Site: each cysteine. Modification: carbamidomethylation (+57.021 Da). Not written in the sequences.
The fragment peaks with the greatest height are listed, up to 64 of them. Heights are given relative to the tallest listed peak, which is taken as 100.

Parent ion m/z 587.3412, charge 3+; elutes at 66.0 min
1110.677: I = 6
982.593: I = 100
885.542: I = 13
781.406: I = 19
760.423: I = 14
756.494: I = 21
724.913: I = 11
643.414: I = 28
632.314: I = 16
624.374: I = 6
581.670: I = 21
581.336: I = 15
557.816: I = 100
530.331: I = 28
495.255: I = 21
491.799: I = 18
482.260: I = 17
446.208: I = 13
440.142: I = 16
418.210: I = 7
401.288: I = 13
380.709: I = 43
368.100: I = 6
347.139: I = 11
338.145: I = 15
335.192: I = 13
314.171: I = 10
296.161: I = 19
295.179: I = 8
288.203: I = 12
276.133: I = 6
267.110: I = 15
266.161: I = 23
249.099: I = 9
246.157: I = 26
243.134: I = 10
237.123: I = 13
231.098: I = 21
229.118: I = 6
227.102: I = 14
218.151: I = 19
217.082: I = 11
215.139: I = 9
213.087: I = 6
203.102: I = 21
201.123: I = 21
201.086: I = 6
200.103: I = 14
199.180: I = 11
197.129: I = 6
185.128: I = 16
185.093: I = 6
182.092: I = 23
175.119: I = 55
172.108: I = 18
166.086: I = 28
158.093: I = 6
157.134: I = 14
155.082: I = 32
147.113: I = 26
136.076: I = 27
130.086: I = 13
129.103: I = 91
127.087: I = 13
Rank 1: QALAEHKPELLELLR (prob. 99%)
Molecular formula: C79H134N22O23 | Calculated monoisotopic mass: 1758.9992 Da | Cleavages seen: 11 of 14 | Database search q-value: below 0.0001 | Protein match: Non-ribosomal peptide synthetase (MXAN_4296, Q1D4F2) | Observed mass: 1759.002 Da
Matched peaks: y1 +R (175.119) | y2 +L (288.203) | y3 +L (401.288) | y4 +E (530.331) | y5 +L (643.414) | y6 +L (756.494) | y7 +E (885.542) | y8 +P (982.593) | y8^2+ (491.799) | y9 +K (1110.677) | y10^2+ +H (624.374) | b2 +QA (200.103) | y1-NH3 (158.093) | b2-H2O (182.092) | b3-H2O (295.179) | b3-NH3 (296.161) | b5-H2O (495.255) | b6-H2O (632.314) | b7-H2O^2+ (380.709) | a2 (172.108) | precursor-H2O^3+ (581.336) | precursor-NH3^3+ (581.670) | internal-AL-CO (157.134) | internal-AL (185.128) | internal-AE (201.086) | internal-EL-CO (215.139) | internal-PE (227.102) | internal-EL (243.134) | internal-EH-H2O (249.099) | internal-HK (266.161) | internal-EH (267.110) | internal-LAE (314.171) | internal-AEH (338.145)

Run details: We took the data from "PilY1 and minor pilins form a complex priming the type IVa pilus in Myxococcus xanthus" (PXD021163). This sample is of Myxococcus xanthus DK 1622 origin. The proteins were cleaved with trypsin. Measured on Q Exactive.